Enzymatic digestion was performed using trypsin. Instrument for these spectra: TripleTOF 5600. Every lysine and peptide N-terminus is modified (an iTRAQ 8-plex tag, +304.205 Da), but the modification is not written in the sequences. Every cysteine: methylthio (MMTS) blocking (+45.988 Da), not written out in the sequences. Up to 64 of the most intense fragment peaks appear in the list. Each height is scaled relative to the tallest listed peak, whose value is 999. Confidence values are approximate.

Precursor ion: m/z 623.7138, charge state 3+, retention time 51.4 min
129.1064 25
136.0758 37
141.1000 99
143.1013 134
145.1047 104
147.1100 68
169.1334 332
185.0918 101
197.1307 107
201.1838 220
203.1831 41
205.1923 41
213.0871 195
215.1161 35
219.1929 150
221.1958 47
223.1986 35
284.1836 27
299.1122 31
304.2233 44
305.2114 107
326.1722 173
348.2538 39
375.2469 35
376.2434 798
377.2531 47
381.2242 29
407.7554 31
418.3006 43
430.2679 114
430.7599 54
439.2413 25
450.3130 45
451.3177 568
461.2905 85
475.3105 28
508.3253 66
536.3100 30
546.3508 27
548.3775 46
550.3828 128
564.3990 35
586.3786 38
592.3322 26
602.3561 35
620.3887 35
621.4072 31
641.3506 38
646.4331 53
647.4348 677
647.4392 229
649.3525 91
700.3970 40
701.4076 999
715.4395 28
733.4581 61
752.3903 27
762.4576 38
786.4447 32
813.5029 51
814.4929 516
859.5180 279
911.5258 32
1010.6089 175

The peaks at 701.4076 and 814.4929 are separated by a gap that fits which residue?
That is a gap of 113.0853, so it matches leucine or isoleucine (L/I) (residue mass 113.0841).

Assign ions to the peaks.
451.3177: y1 +K; 550.3828: y2 +V; 647.4392: y3 +P; 762.4576: y4 +D; 859.5180: y5 +P; 430.2679: y5^2; 376.2434: b1 +A; 586.3786: b3 +PL; 701.4076: b4 +D; 814.4929: b5 +I; 1010.6089: b7 +PV; 348.2538: a1; 185.0918: PD-CO internal; 213.0871: PD internal; 305.2114: intact tag

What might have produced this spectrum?
APLDIPVPDPVK
Confidence: 99%
Not ruled out: none

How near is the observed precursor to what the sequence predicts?
The mass error is -2.0 ppm, as the calculated m/z is 623.7150.

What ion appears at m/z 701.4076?
m/z 701.4076: b4, the first 4 residues (APLD), charge 1+.

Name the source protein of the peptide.
Proteasome activator complex subunit 1 (PSME1, Q06323), residues 59 to 70.